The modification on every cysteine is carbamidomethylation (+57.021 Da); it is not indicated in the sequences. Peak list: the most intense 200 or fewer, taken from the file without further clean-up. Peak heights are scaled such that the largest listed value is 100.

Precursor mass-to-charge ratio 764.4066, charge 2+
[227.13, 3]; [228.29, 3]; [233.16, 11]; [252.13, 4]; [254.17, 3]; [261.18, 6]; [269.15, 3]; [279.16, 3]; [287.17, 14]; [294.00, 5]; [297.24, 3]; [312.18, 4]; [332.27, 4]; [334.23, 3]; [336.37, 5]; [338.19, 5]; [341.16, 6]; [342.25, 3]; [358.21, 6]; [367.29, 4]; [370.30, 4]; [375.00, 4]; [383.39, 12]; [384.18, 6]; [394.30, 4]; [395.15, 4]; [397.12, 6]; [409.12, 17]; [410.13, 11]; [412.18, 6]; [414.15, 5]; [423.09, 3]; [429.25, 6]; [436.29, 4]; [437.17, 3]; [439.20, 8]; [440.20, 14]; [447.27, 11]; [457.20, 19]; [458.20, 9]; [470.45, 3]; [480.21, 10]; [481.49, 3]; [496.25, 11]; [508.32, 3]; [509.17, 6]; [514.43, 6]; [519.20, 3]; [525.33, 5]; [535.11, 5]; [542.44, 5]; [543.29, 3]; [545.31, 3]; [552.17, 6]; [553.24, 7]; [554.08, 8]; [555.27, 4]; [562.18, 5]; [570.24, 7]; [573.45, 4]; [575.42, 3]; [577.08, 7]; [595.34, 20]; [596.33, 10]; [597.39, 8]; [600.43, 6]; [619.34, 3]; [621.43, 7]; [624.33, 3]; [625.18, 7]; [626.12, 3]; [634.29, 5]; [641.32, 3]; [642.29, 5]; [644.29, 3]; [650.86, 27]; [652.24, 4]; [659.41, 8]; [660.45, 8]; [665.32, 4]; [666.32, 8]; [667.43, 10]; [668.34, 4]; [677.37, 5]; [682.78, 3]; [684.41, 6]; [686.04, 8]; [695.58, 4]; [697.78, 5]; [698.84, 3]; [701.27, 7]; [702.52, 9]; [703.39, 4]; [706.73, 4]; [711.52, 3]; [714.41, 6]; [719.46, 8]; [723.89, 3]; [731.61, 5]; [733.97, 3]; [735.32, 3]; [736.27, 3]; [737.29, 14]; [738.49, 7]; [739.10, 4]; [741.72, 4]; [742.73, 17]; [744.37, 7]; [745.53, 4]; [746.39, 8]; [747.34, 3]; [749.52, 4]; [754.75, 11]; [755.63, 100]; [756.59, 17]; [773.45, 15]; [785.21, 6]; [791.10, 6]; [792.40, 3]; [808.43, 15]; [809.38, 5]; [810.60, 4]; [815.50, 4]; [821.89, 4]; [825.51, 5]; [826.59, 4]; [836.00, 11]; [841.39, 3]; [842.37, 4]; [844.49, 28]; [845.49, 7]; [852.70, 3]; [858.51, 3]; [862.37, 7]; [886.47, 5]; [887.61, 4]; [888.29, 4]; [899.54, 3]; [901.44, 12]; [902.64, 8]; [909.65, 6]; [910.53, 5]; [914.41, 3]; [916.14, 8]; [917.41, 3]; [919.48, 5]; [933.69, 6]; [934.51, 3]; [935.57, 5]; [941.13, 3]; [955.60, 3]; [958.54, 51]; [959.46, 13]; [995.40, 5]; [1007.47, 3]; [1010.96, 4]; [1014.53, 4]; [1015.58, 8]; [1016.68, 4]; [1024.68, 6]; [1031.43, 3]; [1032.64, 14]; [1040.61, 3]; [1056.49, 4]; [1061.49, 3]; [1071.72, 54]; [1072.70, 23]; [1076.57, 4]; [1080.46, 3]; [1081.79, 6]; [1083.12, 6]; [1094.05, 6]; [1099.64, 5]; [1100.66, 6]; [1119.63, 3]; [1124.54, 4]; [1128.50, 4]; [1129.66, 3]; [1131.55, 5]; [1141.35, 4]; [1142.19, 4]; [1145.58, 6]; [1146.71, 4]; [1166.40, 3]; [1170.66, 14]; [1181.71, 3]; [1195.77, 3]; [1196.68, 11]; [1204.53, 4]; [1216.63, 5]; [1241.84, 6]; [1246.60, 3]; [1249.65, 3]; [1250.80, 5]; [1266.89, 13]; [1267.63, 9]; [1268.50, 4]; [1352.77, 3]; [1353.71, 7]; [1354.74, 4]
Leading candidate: TGQAVLNANYIAHR
Confidence: very high, 99%
Molecular formula: C66H106N22O20
Mass error: +2.1 ppm
Termini: one end was not made by the enzyme
Ions assigned: {"269.15": "b3-H2O", "287.17": "b3", "312.18": "y2", "341.16": "b4-NH3", "358.21": "b4", "383.39": "y3", "440.20": "b5-NH3", "457.20": "b5", "496.25": "y4", "659.41": "y5", "667.43": "b7-NH3", "668.34": "b7-NH3 13C", "684.41": "b7", "737.29": "b8-H2O", "755.63": "precursor-H2O++", "773.45": "y6", "844.49": "y7", "845.49": "y7 13C", "958.54": "y8", "959.46": "y8 13C", "1032.64": "b10", "1071.72": "y9", "1072.70": "y9 13C", "1145.58": "b11", "1146.71": "b11 13C", "1170.66": "y10", "1216.63": "b12", "1353.71": "b13", "1354.74": "b13 13C"}

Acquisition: In terms of species, the sample is from Cutibacterium granulosum DSM 20700. Peptides were generated by digestion with trypsin. Fragmentation: CID; instrument: Orbitrap Fusion Lumos. Fragment m/z values are accurate only to about 0.5.